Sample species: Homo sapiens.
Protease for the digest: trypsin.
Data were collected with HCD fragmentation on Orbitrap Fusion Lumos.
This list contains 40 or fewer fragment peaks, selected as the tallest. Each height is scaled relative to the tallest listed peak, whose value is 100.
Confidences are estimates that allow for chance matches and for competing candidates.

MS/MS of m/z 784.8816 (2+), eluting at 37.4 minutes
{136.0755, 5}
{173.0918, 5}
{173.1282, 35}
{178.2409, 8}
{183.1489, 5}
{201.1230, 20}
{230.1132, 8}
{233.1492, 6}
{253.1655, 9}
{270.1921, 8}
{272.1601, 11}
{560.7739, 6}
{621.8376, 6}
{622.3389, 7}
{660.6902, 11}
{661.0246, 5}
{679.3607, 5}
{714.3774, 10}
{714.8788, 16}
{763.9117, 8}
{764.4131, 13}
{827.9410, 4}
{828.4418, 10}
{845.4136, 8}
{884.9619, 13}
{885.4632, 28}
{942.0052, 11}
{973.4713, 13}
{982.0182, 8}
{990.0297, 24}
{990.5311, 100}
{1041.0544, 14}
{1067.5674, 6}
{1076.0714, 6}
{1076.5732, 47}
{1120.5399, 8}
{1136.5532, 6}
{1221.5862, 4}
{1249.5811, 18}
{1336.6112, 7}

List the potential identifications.
IRPGEYEQFESTI
Chance of being right: 0.99
Other candidates: -

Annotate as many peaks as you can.
Y immonium	136.0755
y2	233.1492
b2-NH3	253.1655
b2	270.1921
b9^2	560.7739
b7	845.4136
b8	973.4713
b9	1120.5399
a10	1221.5862
b10	1249.5811
b11	1336.6112

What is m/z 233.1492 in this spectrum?
The peak at m/z 233.1492 comes from y2, that is, the last 2 residues (TI), charge 1+.

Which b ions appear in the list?
b2, b7, b8, b9, b10 and b11.

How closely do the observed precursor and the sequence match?
We calculate m/z 784.8832, so the error is -2.0 ppm.